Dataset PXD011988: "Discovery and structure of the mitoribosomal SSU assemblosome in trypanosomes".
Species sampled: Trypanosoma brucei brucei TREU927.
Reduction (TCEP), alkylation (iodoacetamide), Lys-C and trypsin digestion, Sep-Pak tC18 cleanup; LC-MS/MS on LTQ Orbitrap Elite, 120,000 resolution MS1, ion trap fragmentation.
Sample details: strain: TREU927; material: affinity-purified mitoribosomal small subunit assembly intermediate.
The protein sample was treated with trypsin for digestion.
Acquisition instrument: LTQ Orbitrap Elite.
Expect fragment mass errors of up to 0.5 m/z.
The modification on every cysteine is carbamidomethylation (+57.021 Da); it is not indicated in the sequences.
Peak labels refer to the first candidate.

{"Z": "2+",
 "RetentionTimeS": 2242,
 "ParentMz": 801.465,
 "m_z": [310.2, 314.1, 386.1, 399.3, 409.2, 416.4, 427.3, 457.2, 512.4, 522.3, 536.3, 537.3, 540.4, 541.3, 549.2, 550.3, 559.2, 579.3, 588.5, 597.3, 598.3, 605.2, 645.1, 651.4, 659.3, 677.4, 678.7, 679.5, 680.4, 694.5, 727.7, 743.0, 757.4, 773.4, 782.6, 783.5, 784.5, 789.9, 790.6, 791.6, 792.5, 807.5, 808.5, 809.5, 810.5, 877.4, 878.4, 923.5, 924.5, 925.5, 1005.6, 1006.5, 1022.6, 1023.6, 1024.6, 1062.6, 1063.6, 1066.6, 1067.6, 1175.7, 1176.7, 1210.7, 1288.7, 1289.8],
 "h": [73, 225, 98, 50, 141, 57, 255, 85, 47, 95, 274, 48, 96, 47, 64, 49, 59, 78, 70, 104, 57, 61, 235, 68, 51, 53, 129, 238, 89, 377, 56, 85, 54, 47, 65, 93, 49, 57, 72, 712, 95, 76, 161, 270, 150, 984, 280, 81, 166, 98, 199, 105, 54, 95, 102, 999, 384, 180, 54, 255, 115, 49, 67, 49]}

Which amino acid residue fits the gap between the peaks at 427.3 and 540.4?
Peak-to-peak difference 113.1; matches leucine or isoleucine (L/I), residue mass 113.1.

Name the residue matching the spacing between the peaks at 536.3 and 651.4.
The spacing of 115.1 matches aspartate (D), whose residue mass is 115.0.

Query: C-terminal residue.
Arginine [R].

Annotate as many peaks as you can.
314.1: b3
399.3: a4
409.2: b4-18
427.3: b4
512.4: a5
522.3: b5-18
536.3: y4
537.3: y4+i
540.4: b5
579.3: b6-18
588.5: y10^2
597.3: b6
645.1: y11^2
651.4: y5
694.5: y12^2
877.4: y7
878.4: y7+i
1005.6: y8
1006.5: y8+i
1062.6: y9
1063.6: y9+i
1066.6: b10
1067.6: b10+i
1175.7: y10
1176.7: y10+i
1288.7: y11
1289.8: y11+i

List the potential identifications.
TIVLIGKPEDVVYR [0.99]

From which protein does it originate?
Transmembrane protein (Tb11.12.0014, Q384E9), residues 259 to 272.

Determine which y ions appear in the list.
y4, y5, y7, y8, y9, y10, y11 and y12.

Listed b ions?
b3, b4, b5, b6 and b10.

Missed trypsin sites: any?
It has none.